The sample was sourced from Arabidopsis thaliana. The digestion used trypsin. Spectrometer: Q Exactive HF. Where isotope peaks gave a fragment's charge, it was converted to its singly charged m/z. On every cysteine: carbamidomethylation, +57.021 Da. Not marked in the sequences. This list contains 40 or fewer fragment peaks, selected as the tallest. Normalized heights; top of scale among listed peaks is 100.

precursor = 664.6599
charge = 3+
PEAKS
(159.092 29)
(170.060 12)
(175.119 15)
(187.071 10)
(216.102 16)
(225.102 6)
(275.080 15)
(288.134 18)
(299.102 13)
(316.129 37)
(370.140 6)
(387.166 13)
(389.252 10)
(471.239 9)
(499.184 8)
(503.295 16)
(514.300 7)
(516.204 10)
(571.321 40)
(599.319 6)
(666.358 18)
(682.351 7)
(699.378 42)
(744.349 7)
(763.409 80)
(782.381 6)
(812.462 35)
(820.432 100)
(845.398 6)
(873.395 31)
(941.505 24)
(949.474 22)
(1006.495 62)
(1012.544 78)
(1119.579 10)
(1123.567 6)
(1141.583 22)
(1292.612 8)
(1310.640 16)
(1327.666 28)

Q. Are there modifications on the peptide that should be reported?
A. No, none to report.

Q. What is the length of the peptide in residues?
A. Peptide length = 17 residues.

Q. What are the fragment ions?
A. 175.119 y1 +R, 389.252 y3 +TL, 503.295 y4 +N, 666.358 y5 +Y, 763.409 y6 +P, 820.432 y7 +G, 949.474 y8 +E, 1006.495 y9 +G, 1119.579 y10 +L, 275.080 b2 +NC, 744.349 b6, 873.395 b7 +E, 845.398 a7, 187.071 int GE

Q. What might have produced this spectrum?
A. NCKPLMELGEGPYNTLR (high, 99%)

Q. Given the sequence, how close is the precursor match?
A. That is an error of -1.3 ppm, since the calculated m/z is 664.6608.

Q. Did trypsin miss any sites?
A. Count: 0.

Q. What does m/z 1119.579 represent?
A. Peak m/z 1119.579 -> y10: the last 10 residues (LGEGPYNTLR), charge 1+.